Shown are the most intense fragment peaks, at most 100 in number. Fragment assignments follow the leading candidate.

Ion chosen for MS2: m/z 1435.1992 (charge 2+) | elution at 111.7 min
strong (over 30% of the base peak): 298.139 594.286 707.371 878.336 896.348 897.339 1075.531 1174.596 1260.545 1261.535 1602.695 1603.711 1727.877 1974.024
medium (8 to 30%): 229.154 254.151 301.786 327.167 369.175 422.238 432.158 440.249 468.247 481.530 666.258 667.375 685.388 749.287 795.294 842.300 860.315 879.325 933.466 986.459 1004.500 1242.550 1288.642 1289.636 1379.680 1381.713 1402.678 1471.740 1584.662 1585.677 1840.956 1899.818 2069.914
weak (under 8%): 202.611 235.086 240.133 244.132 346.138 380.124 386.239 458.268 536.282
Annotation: y2 (229.154), PEA internal (298.139), PEAA internal (369.175), PPGIG internal (422.238), b5 (432.158), b7 (666.258), b8 (795.294), b9-18 (878.336), b9 (896.348), b13-18 (1242.550), b13 (1260.545), b17-18 (1584.662), b17-18 iso1 (1585.677), b17 (1602.695), b17 iso1 (1603.711), b20 (1899.818), y22 (1974.024), b22 (2069.914)
Best candidate: GGMGESFETPPGIGGDLPEAAVGGLSVGTLP, probability 0.90
PTMs: none | Molecular formula: C125H197N31O44S | Calculated mass: 2868.3851 Da | Precursor mass error: -0.5 ppm | Bonds covered: 9 of 30 | Protein: Phosphoglycerate mutase family protein (SMACR_08675, A0A8S8ZLF3) | Residues: 202-232 | Taxon: Sordaria macrospora | Order taken from the database: G1-E5, S6-F7, P10-I13, G14-L17, P18-A20, A21-V22, G23-T29, L30-P31

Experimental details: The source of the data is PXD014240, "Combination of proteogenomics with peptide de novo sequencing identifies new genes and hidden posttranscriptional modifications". Material from Sordaria macrospora was analysed. The sample: strain: R19027 (wild type); genotype: wild type; genome: PRJNA391581; material: mycelium; time: 7 days; medium: BMM liquid medium; method: trypsin digestion, pH 8. For digestion, trypsin was used.